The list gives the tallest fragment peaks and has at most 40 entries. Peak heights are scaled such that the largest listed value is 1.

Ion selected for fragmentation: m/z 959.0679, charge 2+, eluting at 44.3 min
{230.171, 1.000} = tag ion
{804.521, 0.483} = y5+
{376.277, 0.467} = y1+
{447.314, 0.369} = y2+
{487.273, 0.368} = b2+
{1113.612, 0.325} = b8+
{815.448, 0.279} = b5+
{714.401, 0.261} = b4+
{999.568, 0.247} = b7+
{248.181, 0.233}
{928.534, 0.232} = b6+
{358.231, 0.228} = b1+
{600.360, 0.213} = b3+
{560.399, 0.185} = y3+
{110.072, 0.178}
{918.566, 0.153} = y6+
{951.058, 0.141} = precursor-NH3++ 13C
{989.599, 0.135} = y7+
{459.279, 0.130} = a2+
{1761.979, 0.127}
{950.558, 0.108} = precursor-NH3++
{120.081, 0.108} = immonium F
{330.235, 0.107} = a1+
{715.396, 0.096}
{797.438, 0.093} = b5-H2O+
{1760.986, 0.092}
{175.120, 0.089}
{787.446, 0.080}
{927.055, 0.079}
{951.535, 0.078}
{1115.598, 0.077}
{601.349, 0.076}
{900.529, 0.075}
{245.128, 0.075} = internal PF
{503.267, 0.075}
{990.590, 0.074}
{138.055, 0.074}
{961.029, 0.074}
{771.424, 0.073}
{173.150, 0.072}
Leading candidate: [TMT6plex]-QELNTLANPFLAK[TMT6plex] - high
Modifications: a TMT 6/10/11-plex tag on the N-terminus and a TMT 6/10/11-plex tag on K13; Precursor mass error: +3.9 ppm; Bond coverage: 11 of 12; Protein: Alpha-hemoglobin-stabilizing protein (AHSP, Q9NZD4); Location: 72-84; Taxon: Homo sapiens; Neutral mass: 1916.121 Da

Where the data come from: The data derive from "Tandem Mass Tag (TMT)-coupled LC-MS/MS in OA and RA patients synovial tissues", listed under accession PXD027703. The sample was sourced from Homo sapiens. Conditions of this sample: run type: fraction series; material: synovial tissue; mixed groups: rheumatoid arthritis pools and osteoarthritis pools; extract: high pH reversed-phase peptide fraction. Protein digestion was performed with trypsin. MS/MS on Q Exactive, fragmentation by HCD.